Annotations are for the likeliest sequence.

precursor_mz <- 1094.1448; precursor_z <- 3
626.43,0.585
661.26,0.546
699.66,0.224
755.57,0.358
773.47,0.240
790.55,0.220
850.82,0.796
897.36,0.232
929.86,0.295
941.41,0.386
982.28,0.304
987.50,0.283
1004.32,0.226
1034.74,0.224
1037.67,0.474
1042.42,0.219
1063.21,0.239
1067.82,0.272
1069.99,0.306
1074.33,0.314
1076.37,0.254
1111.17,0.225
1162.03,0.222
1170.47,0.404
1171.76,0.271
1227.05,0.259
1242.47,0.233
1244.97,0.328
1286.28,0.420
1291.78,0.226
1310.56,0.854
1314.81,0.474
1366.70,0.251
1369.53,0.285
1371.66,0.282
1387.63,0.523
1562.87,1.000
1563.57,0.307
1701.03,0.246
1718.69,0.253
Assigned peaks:
626.43  y5
755.57  y6
941.41  y7
1042.42  y8
1387.63  y11
1718.69  y13
1310.56  y22++
661.26  b5
1076.37  b9
1170.47  b20++
1371.66  b23++
1369.53  y11-H2O
1111.17  b19-H2O++
1171.76  y9 or b10-H2O
1562.87  y26++ or b14
Candidates, best first:
1. RPDYEPGNFLGTSQW[Oxidation]ETDETWESYQTK	very weak
2. RPDYEP[Oxidation]GNFLGTSQWETDETWESYQTK	very weak
The fragments leave the site open.

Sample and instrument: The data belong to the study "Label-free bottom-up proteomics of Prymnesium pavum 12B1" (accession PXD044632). Sample organism: Prymnesium parvum. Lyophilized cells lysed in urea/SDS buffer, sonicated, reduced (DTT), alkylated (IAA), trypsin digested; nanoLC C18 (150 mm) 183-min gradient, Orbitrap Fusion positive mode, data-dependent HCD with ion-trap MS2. Conditions of this sample: strain: 12B1; material: lyophilized cell pellet; extract: tryptic peptides (urea/SDS lysate). The enzyme used for digestion was trypsin. The measurements used Orbitrap Fusion as the mass spectrometer and CID for fragmentation. Fragment m/z values are accurate only to about 0.5.